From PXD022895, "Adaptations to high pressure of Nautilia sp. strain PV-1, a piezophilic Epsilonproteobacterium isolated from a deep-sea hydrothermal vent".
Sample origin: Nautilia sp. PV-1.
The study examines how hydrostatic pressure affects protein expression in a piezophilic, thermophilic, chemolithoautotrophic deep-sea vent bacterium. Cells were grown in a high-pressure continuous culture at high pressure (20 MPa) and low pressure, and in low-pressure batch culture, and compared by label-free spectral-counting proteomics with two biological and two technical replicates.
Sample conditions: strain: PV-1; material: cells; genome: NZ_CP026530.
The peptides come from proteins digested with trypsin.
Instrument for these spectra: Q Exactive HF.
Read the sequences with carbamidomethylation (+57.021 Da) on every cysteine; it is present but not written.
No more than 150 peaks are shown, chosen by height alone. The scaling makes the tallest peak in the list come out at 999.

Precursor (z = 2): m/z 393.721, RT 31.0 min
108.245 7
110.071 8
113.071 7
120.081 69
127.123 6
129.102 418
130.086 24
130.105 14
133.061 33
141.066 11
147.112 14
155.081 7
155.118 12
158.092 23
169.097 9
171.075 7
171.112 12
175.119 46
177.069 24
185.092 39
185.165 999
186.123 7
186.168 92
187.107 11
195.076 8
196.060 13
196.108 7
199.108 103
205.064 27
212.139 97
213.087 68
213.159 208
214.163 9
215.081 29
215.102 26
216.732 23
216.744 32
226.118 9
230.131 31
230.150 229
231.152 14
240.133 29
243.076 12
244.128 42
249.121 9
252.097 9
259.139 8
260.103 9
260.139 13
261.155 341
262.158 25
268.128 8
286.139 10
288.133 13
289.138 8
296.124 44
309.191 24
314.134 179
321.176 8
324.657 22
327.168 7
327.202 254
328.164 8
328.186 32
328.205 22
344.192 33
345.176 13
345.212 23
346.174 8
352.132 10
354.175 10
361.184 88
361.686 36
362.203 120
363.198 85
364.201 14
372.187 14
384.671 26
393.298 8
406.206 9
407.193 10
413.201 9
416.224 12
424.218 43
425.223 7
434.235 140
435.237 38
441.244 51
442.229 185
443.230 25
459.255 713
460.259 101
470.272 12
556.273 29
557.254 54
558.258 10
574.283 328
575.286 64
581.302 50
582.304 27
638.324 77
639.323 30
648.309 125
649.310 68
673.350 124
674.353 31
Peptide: IVDPTKN (0.99)
Elemental formula: C34H59N9O12
Calculated mass: 785.4283 Da
Bonds covered: 6 of 6
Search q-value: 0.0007
Observed mass: 785.427 Da
Annotation: y1 +N at 133.06; y2 +K at 261.16; y3 +T at 362.20; y4 +P at 459.26; y4^2+ at 230.13; y5 +D at 574.28; y6 +V at 673.35; b2 +IV at 213.16; b3 +D at 328.19; y2-NH3 at 244.13; y3-H2O at 344.19; y3-NH3 at 345.18; y4-H2O at 441.24; y4-NH3 at 442.23; y5-H2O at 556.27; y5-NH3 at 557.25; a2 at 185.17; internal-PT-CO at 171.11; internal-DP-CO at 185.09; internal-VD-CO at 187.11; internal-PT at 199.11; internal-TK-H2O at 212.14; internal-DP at 213.09; internal-VD at 215.10; internal-TK at 230.15; internal-DPT-H2O at 296.12; internal-PTK-H2O at 309.19; internal-DPT at 314.13; internal-PTK at 327.20; internal-VDPT at 413.20; a2 M+1 at 186.17; b2 M+1 at 214.16; internal-TK M+1 at 231.15; y2 M+1 at 262.16; internal-PTK M+1 at 328.21; y4-NH3 M+1 at 443.23; y4 M+1 at 460.26; y5-NH3 M+1 at 558.26; y5 M+1 at 575.29; y6 M+1 at 674.35
Another precursor seems to contribute: M(+15.99)GFASTR/2 at m/z 393.18, with y1 at 175.12; b2 at 205.06; b3 at 352.13; y3 at 363.20; y4 at 434.24; y5 at 581.30; y6 at 638.32